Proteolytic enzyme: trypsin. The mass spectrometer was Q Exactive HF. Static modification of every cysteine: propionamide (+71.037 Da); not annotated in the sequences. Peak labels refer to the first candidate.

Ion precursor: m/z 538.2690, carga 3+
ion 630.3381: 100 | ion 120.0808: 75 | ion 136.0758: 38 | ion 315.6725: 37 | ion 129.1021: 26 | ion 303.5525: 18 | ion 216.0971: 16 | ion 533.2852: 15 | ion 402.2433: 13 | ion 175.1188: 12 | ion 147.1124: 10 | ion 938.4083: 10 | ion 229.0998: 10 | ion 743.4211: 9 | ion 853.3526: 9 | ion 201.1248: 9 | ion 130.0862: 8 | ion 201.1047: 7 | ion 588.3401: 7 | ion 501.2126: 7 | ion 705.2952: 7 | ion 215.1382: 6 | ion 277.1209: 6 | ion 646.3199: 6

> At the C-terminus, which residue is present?
It is arginine (R).

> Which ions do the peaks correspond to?
175.1188 y1
402.2433 y3
533.2852 y4
630.3381 y5
315.6725 y5++
743.4211 y6
216.0971 b2
705.2952 b6-H2O
853.3526 b7-NH3
201.1047 internal PM-CO
229.0998 internal PM
120.0808 imm. F
136.0758 imm. Y

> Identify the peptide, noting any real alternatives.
{"NTAWSYFLPMLNR": "almost certain"}

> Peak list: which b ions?
b2.

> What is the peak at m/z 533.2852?
m/z 533.2852 corresponds to y4, i.e. the last 4 residues (MLNR), charge 1+.

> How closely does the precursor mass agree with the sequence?
theoretical_mz=538.2695; error=-1.0 ppm.